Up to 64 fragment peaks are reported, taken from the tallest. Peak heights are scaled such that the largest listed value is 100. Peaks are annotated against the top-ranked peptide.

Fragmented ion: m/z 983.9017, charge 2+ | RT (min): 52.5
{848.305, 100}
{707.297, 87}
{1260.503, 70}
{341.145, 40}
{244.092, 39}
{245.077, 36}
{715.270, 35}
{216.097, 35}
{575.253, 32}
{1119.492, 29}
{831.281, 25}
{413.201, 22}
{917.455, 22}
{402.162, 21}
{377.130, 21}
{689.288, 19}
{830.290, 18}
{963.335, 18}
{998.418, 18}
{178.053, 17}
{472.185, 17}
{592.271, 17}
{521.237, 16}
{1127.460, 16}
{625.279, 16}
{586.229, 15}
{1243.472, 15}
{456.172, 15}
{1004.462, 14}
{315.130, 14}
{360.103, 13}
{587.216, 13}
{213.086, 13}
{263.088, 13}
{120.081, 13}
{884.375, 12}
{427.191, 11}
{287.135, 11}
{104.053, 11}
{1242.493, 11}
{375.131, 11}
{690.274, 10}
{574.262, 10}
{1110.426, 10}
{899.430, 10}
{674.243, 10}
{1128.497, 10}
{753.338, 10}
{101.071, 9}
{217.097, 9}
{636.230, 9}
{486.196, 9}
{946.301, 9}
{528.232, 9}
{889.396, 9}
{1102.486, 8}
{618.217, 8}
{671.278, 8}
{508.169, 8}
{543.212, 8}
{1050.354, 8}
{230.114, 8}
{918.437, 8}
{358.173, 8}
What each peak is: {"263.088": "y2 +ED", "377.130": "y3 +N", "508.169": "y4 +M", "636.230": "y5 +Q", "848.305": "y7 +PD", "963.335": "y8 +D", "1050.354": "y9 +S", "1260.503": "y11 +PL", "521.237": "b5", "592.271": "b6 +A", "707.297": "b7 +D", "1004.462": "b10 +PLS", "1119.492": "b11 +D", "245.077": "y2-H2O", "360.103": "y3-NH3", "618.217": "y5-H2O", "830.290": "y7-H2O", "831.281": "y7-NH3", "946.301": "y8-NH3", "1242.493": "y11-H2O", "1243.472": "y11-NH3", "217.097": "b2-H2O", "574.262": "b6-H2O", "575.253": "b6-NH3", "689.288": "b7-H2O", "690.274": "b7-NH3", "899.430": "b9-H2O", "213.086": "internal DP", "216.097": "internal SQ", "244.092": "internal DQ", "287.135": "internal ASQ", "315.130": "internal QAD", "341.145": "internal PDQ", "358.173": "internal ASQA", "375.131": "internal DQM", "402.162": "internal SQAD", "413.201": "internal DPLS", "456.172": "internal DPDQ", "472.185": "internal PDQM", "586.229": "internal PDQMN", "625.279": "internal PLSDPD", "715.270": "internal PDQMNE", "101.071": "immonium Q", "104.053": "immonium M", "120.081": "immonium F"}
ID: FSASQADPLSDPDQMNED, 99%
Mods: none | Monoisotopic mass: 1965.7898 Da | Error: -0.5 ppm | Bonds covered: 10 of 17 | From protein: Pro-glucagon (GCG, P01275) | Residues: 33-50 | Precursor neutral mass: 1965.789 Da | Residues the ladder does not order: F1-Q5, P8-L9, P12-D13, E17-D18

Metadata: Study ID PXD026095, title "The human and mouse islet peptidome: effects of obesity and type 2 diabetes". The study covers Homo sapiens and Mus musculus. Note that the peptides were measured with no protease digestion. MS instrument: Q Exactive.